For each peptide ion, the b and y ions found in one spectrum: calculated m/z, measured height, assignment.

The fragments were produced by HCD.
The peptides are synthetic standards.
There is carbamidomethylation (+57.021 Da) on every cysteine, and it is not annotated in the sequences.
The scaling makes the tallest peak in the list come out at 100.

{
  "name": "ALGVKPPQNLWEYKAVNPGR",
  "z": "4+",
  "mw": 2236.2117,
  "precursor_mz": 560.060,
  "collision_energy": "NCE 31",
  "ions": [[884.960, 100, "y15++"], [329.193, 82, "y3"], [185.128, 34, "b2"], [685.037, 16, "y18+++"], [741.437, 16, "y7"], [452.754, 15, "y8++"], [904.500, 15, "y8"], [1033.542, 13, "y9"], [905.520, 11, "b9"], [1219.622, 8, "y10"], [371.222, 7, "y7++"], [610.315, 7, "y10++"], [175.119, 6, "y1"], [242.150, 6, "b3"], [633.008, 6, "y16+++"], [836.434, 6, "y14++"], [165.100, 5, "y3++"], [949.008, 5, "y16++"], [232.140, 4, "y2"], [341.218, 3, "b4"], [590.309, 3, "y15+++"], [666.030, 3, "y17+++"], [509.806, 2, "b10++"], [517.275, 2, "y9++"], [1018.604, 2, "b10"], [1446.749, 2, "y12"]]
}

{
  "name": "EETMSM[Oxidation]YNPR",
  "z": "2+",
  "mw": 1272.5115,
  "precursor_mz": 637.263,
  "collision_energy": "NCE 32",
  "ions": [[783.345, 100, "y6"], [272.172, 52, "y2"], [549.278, 43, "y4"], [1015.434, 29, "y8"], [914.386, 26, "y7"], [696.313, 25, "y5"], [386.215, 23, "y3"], [259.092, 21, "b2"], [175.119, 9, "y1"], [360.140, 8, "b3"], [457.697, 4, "y7++"], [508.220, 3, "y8++"], [348.660, 1, "y5++"]]
}

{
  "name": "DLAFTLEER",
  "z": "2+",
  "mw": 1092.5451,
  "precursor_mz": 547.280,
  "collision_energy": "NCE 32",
  "ions": [[229.118, 100, "b2"], [865.441, 82, "y7"], [794.404, 80, "y6"], [647.336, 72, "y5"], [300.155, 39, "b3"], [546.288, 25, "y4"], [304.162, 19, "y2"], [433.204, 14, "y3"], [175.119, 11, "y1"], [397.706, 2, "y6++"], [447.224, 2, "b4"]]
}

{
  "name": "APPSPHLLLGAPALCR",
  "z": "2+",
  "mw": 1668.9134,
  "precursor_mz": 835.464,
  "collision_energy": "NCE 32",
  "ions": [[799.945, 100, "y15++"], [1501.831, 58, "y14"], [970.550, 37, "y9"], [1317.746, 34, "y12"], [744.382, 33, "y7"], [857.466, 29, "y8"], [1083.634, 25, "y10"], [169.097, 24, "b2"], [1404.778, 24, "y13"], [659.377, 19, "y12++"], [616.324, 15, "y5"], [751.419, 12, "y14++"], [1220.693, 10, "y11"], [353.182, 8, "b4"], [700.378, 8, "b7"], [175.119, 7, "y1"], [687.361, 7, "y6"], [813.462, 7, "b8"], [926.546, 7, "b9"], [266.150, 6, "b3"], [1054.604, 6, "b11"], [610.850, 5, "y11++"], [587.294, 4, "b6"], [983.567, 2, "b10"], [450.235, 1, "b5"], [702.893, 1, "y13++"]]
}